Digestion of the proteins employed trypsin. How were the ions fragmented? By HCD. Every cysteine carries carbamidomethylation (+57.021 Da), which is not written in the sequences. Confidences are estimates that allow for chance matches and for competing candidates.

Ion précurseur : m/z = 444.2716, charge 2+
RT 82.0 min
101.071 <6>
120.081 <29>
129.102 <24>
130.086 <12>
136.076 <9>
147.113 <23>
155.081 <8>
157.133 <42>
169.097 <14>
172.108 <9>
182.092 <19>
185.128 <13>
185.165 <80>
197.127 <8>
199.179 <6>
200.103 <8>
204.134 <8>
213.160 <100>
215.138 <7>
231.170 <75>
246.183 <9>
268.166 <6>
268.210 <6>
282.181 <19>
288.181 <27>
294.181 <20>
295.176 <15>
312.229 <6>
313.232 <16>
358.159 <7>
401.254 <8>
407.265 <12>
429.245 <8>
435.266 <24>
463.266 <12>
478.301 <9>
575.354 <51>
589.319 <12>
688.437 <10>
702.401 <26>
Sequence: QAIPALFK (secure)
PTMs: none; Calculated mass: 886.5276 Da; Matched intensity: 42%; Stretches of unproven order: Q1-A2
Peaks accounted for: 147.113 -> y1; 294.181 -> y2; 407.265 -> y3; 478.301 -> y4; 575.354 -> y5; 288.181 -> y5 2+; 688.437 -> y6; 200.103 -> b2; 129.102 -> y1-H2O; 130.086 -> y1-NH3; 182.092 -> b2-H2O; 295.176 -> b3-H2O; 463.266 -> b5-H2O; 101.071 -> a1; 172.108 -> a2; 435.266 -> precursor-H2O 2+; 282.181 -> int. AIP; 429.245 -> int. PALF; 120.081 -> Imm-F